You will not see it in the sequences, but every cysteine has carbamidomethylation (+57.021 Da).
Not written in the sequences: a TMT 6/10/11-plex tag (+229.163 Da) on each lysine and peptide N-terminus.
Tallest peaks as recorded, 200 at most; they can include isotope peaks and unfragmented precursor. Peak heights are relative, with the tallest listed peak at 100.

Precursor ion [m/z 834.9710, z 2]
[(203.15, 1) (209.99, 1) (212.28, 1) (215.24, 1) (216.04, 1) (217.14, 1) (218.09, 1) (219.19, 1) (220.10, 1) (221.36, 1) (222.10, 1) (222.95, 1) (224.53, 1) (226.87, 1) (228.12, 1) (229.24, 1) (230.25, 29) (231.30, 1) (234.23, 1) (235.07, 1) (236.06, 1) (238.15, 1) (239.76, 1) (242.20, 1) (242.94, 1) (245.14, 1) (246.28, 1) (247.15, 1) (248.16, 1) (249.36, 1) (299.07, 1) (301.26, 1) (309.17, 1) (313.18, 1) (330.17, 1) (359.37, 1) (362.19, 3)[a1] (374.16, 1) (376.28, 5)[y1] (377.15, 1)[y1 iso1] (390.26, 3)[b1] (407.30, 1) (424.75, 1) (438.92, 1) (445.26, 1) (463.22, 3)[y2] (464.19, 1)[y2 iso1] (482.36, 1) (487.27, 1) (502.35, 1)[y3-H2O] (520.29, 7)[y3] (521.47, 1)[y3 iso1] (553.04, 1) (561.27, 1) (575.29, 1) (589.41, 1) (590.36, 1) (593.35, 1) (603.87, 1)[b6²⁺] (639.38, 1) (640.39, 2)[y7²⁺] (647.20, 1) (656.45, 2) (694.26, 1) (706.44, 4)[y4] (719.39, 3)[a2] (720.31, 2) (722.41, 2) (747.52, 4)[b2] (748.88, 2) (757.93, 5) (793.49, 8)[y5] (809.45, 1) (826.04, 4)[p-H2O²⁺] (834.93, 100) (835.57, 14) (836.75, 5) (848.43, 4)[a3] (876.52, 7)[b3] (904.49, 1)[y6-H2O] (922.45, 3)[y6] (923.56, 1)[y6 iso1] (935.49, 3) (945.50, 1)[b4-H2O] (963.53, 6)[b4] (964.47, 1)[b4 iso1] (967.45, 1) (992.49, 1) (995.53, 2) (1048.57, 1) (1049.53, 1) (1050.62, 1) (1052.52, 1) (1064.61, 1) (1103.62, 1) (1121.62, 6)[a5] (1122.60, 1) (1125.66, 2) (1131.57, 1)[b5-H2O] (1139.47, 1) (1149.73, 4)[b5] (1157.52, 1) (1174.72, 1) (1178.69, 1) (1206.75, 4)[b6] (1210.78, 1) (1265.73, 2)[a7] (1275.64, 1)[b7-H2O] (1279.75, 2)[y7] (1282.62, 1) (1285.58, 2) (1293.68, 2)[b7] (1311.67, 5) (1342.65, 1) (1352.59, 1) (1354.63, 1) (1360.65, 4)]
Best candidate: CKESWGSK
Certainty: 99%
Modifications: only the fixed ones | Molecular formula: C65[13C]12H124N15[15N]3O20S | Monoisotopic mass: 1667.9274 Da | Precursor mass error: +0.1 ppm | Cleavages seen: 7 of 7 | Taxon: Mus musculus | Precursor neutral mass: 1667.927 Da | Residues whose order the peaks leave open: none

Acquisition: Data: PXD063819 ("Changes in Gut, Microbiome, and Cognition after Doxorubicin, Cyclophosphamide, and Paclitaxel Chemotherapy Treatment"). Species of origin: Mus musculus. Mice were treated with chemotherapy (doxorubicin, cyclophosphamide and paclitaxel) to relate intestinal inflammation, gut microbiome changes and cognitive changes. Proteins were quantified in one TMT multiplex combining treated and control samples, split into basic-pH super-fractions. Proteolytic enzyme: trypsin. MS used: Orbitrap Eclipse. The fragment scans are low resolution (about ±0.5 m/z).